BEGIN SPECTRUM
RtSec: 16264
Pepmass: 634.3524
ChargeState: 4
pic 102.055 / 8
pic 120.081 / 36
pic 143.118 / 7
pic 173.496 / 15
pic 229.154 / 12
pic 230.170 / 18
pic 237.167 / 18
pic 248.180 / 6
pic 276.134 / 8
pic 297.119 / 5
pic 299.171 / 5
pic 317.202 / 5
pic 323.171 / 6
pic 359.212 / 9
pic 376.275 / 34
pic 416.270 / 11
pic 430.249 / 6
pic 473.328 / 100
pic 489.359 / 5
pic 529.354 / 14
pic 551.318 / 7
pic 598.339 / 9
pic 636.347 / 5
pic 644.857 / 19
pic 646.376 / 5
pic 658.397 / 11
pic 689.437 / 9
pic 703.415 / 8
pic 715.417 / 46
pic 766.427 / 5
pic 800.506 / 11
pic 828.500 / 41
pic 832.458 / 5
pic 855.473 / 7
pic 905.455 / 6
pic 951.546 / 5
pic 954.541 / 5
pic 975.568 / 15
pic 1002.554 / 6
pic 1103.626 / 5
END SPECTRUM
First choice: [TMT6plex]-SVIEGLFQQGLMGIETEPK[TMT6plex], confident
PTMs: a TMT 6/10/11-plex tag on the N-terminus and a TMT 6/10/11-plex tag on K19; Molecular formula: C108[13C]8H190N24[15N]2O34S; Precursor error: -2.5 ppm; Intensity explained: 72%; Backbone bonds with an ion: 12 of 18; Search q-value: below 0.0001; Residues the ladder does not order: Q9-I14, T16-E17
Ions assigned:
| m/z | ion |
|---|---|
| 102.055 | immonium E |
| 120.081 | immonium F |
| 230.170 | cleaved tag |
| 237.167 | y2(2+) |
| 276.134 | int(FQ) |
| 299.171 | int(QGL) |
| 317.202 | b1 |
| 376.275 | y1 |
| 416.270 | b2 |
| 473.328 | y2 |
| 529.354 | b3 |
| 658.397 | b4 |
| 703.415 | y4 |
| 715.417 | b5 |
| 800.506 | a6 |
| 828.500 | b6 |
| 832.458 | y5 |
| 975.568 | b7 |
| 1103.626 | b8 |

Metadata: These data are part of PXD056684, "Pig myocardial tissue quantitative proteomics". Biological source: Sus scrofa domesticus. Conditions of this sample: strain: Large White; material: myocardial tissue. Peptides were produced with trypsin as the protease. Acquisition: HCD on Orbitrap Fusion.